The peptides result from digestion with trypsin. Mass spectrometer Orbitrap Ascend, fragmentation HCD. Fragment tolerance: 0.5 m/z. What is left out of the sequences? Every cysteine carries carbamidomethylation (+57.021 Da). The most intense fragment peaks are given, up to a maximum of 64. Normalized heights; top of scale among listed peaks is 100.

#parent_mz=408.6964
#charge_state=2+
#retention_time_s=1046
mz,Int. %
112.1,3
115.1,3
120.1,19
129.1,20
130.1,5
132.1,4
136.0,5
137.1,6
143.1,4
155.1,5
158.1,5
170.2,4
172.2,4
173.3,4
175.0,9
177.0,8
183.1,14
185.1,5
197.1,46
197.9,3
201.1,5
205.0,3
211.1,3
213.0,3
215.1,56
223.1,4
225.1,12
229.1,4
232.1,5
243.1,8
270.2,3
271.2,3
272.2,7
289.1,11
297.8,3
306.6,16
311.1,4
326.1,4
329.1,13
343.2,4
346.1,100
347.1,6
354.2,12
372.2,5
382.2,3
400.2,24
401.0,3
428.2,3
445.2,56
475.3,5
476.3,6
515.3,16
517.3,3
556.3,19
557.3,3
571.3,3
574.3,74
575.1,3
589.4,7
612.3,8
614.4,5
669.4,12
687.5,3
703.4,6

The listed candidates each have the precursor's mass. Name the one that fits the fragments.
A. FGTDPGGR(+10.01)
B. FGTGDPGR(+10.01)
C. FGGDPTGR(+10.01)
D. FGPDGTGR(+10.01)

Option: D; peptide: FGPDGTGR(+10.01).

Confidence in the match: 99%
Peak labels: 177.0: a(2) | 185.1: y(1) | 205.0: b(2) | 225.1: y(2)-NH3 | 306.6: y(6)++ | 343.2: y(3) | 382.2: y(4)-H2O | 515.3: y(5) | 612.3: y(6) | 669.4: y(7)